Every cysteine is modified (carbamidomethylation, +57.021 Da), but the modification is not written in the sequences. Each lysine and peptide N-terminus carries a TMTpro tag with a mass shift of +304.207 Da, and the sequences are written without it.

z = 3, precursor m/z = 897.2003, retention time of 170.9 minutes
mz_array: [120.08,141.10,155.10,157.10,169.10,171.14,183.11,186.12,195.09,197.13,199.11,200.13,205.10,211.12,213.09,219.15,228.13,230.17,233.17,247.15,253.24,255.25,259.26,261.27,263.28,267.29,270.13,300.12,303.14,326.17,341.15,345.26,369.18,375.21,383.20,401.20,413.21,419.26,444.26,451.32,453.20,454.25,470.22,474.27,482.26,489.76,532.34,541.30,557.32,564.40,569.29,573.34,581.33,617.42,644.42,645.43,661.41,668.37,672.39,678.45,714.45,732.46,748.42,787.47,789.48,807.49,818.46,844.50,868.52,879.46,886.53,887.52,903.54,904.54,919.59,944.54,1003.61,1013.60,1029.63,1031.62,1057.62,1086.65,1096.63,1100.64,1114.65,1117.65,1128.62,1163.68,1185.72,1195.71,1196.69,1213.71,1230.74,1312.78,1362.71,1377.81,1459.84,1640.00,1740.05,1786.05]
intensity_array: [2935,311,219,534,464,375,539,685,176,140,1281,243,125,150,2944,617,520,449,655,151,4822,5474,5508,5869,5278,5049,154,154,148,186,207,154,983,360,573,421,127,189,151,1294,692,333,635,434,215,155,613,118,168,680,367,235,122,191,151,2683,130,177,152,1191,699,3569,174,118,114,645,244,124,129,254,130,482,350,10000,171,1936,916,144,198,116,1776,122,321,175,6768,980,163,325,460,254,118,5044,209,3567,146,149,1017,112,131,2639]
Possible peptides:
1. NLISPDLGVVFLNVPENLK (prob. 0.99)
Modified residues: only the fixed ones
Theoretical neutral mass: 2688.5711 Da
Precursor error: +2.9 ppm
Share of listed intensity explained: 56%
Bonds covered: 17 of 18
Neutral mass: 2688.579 Da
Stretches of unproven order: P5-D6
Fragment assignments:
120.08  imm(F)
157.10  int GV
213.09  int PD
219.15  int VF-CO
247.15  int VF
300.12  int SPD
326.17  int PDL
375.21  int FLN
383.20  int PDLG
419.26  b1
444.26  y5-NH3(2+)
451.32  y1
474.27  int VFLN
482.26  int PDLGV
532.34  b2
564.40  y2
581.33  int PDLGVV
645.43  b3
678.45  y3
714.45  b4-H2O
732.46  b4
789.48  y4-H2O
807.49  y4
886.53  y5-H2O
887.52  y5-NH3
904.54  y5
944.54  b6
1003.61  y6
1029.63  a7
1057.62  b7
1086.65  a8
1096.63  b8-H2O
1100.64  y7-NH3
1114.65  b8
1117.65  y7
1185.72  a9
1195.71  b9-H2O
1196.69  b9-NH3
1213.71  b9
1230.74  y8
1312.78  b10
1377.81  y9
1459.84  b11
1786.05  b14

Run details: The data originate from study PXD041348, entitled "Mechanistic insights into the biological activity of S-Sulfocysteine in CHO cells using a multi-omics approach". The sample comes from Cricetulus griseus. Digested with trypsin. Instrument of acquisition: timsTOF Pro.